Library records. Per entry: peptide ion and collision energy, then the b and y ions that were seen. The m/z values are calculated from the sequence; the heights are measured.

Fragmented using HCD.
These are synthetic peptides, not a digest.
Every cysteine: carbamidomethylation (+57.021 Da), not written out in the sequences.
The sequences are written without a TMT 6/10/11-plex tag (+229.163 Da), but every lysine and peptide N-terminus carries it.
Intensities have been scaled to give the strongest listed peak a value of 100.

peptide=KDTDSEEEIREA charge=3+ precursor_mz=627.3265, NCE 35
219.098 1 y2
294.218 6 b1^2
351.731 86 b2^2
375.199 5 y3
402.255 8 b3^2
459.768 100 b4^2
488.283 60 y4
503.284 10 b5^2
567.806 29 b6^2
617.325 13 y5
632.327 51 b7^2
696.848 94 b8^2
746.368 11 y6
753.390 14 b9^2
875.411 4 y7
962.443 33 y8
1077.469 3 y9
1178.517 16 y10
1293.544 3 y11

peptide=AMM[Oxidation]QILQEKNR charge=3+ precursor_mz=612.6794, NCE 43
145.085 3 y2^2
175.119 89 y1
289.162 14 y2
301.207 100 b1
323.714 25 y3^2
388.235 5 y4^2
432.248 84 b2
452.264 8 y5^2
508.806 11 y6^2
565.348 9 y7^2
579.283 17 b3
646.420 12 y3
707.342 13 b4
775.462 12 y4
903.521 15 y5
1016.605 20 y6
1129.689 5 y7
1257.748 3 y8

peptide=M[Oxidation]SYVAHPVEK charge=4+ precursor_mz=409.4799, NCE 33
351.223 37 y4^2
376.276 36 y1
419.753 12 y5^2
455.271 8 y6^2
464.238 14 b2
467.736 2 b6^2
504.806 12 y7^2
505.318 68 y2
586.337 5 y8^2
604.387 23 y3
627.301 2 b3
701.440 100 y4
726.369 2 b4
797.406 5 b5